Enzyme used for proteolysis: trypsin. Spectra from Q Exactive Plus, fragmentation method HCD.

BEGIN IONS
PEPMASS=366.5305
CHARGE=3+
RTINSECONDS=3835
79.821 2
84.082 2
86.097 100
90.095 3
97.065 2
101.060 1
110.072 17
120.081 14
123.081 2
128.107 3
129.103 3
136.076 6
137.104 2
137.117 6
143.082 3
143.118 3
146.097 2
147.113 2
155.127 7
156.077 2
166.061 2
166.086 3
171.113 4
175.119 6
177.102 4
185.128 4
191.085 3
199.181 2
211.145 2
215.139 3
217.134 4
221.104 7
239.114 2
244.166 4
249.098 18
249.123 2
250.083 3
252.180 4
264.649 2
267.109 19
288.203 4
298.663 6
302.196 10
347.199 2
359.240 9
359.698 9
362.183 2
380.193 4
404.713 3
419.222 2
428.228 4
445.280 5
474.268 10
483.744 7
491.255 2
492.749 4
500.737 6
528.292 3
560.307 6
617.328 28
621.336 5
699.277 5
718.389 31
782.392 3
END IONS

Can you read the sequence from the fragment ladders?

The precursor ion (m/z 366.5305, charge 3+) has a neutral mass of 1096.570 Da.

y series, C-terminal residue first, counted from water plus a proton (19.018):
y1 175.119: +156.101 = R
y2 288.203: +113.084 = L/I
y3 359.240: +71.037 = A
y4 474.268: +115.028 = D
y5 621.336: +147.068 = F
y6 718.389: +97.053 = P
From the last y ion up to MH+: 379.19 = an unassigned stretch

Result: <gap 379.19>PFDALR, incomplete where a mass is shown. L is written for L/I.

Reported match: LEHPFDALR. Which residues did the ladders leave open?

379.19: LEH, 379.186 by calculation
The peptide's calculated mass is 1096.567 Da.

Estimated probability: 99%
Identified fragments:
86.097 → imm L/I
718.389 → y6
267.109 → internal EH
249.098 → internal EH-H2O
110.072 → imm H
120.081 → imm F
474.268 → y4
359.698 → y6²⁺
359.240 → y3
483.744 → y8-H2O²⁺
175.119 → y1
621.336 → y5
428.228 → y7²⁺
380.193 → b3
492.749 → y8²⁺
288.203 → y2
185.128 → internal AL
215.139 → a2
239.114 → internal EH-CO
419.222 → y7-H2O²⁺
362.183 → b3-H2O